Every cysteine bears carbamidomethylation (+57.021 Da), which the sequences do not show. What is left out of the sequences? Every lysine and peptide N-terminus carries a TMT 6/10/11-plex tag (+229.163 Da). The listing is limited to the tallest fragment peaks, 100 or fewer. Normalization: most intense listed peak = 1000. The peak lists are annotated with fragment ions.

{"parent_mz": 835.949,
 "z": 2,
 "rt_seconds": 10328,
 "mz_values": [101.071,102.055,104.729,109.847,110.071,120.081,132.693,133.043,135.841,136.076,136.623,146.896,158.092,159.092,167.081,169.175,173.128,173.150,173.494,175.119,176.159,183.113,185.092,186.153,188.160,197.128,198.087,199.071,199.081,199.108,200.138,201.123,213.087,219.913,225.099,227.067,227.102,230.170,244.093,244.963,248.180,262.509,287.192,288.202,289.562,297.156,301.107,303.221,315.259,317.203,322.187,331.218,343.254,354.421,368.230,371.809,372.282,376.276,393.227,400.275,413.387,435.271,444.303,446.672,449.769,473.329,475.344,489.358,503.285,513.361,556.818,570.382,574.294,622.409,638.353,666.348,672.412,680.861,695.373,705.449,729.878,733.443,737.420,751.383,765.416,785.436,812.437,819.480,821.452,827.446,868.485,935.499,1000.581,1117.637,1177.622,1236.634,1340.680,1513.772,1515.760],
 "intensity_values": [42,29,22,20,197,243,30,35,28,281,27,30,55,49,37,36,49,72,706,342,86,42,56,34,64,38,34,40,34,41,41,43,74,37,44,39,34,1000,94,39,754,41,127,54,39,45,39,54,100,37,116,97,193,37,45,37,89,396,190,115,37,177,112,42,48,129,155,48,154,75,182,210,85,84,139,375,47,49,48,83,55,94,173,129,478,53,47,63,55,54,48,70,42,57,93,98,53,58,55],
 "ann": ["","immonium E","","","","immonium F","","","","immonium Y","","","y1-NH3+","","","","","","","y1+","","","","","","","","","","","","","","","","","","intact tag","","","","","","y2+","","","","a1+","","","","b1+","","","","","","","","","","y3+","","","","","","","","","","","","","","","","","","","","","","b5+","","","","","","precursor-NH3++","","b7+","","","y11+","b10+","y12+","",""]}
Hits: {"TYGAELASVDFLR": 0.99}
Modified residues: only the fixed ones
Explained intensity: 26%
Measured neutral mass: 1669.883 Da

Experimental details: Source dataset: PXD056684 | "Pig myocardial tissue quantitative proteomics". Species: Sus scrofa domesticus. Experimental condition: strain: Large White; material: myocardial tissue. The proteins underwent trypsin digestion. Instrument = Orbitrap Fusion; fragmentation = HCD.